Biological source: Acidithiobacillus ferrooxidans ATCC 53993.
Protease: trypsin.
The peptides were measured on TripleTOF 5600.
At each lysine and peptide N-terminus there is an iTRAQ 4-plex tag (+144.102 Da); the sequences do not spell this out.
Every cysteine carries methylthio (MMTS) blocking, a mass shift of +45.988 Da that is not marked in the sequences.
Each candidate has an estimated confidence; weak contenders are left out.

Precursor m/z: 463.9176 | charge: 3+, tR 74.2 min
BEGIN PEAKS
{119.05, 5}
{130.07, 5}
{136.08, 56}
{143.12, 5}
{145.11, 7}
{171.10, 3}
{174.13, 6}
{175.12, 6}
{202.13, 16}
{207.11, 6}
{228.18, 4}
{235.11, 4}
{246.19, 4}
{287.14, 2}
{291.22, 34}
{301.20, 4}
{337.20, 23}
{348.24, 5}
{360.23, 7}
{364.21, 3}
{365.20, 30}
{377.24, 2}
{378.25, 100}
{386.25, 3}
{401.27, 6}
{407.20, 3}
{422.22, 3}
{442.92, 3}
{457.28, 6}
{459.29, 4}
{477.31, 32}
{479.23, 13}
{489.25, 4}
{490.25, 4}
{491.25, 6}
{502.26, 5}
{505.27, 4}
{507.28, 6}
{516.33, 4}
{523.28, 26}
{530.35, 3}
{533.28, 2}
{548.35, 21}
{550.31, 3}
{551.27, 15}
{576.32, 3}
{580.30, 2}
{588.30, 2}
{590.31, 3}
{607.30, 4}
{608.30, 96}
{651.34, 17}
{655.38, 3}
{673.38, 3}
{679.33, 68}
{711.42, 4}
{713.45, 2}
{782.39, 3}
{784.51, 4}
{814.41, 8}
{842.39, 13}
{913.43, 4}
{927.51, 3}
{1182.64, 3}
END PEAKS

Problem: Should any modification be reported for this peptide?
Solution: None.

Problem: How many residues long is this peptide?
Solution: Its length is 10 residues.

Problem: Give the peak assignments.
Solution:
136.08: imm Y
145.11: tag ion
174.13: a1
202.13: b1
207.11: internal AY-CO
235.11: internal AY
291.22: y1
337.20: a2
360.23: y2-H2O
365.20: b2
378.25: y2
477.31: y3
523.28: a3
548.35: y4
551.27: b3
580.30: a4
608.30: b4
651.34: a5
679.33: b5
711.42: y5
842.39: b6
913.43: b7

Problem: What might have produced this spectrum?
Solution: GYWGAYAVSK
Probability: 0.99
Lower-ranked matches: none found

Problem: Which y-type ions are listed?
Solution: y1, y2, y3, y4 and y5.

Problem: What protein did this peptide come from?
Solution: Putative glucose/ribitol short chain dehydrogenase (sdrA, Q9KIW5), residues 161 to 170 (shared; other genes: 1).

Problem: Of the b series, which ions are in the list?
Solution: b1, b2, b3, b4, b5, b6 and b7.

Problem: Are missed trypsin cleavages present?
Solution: None.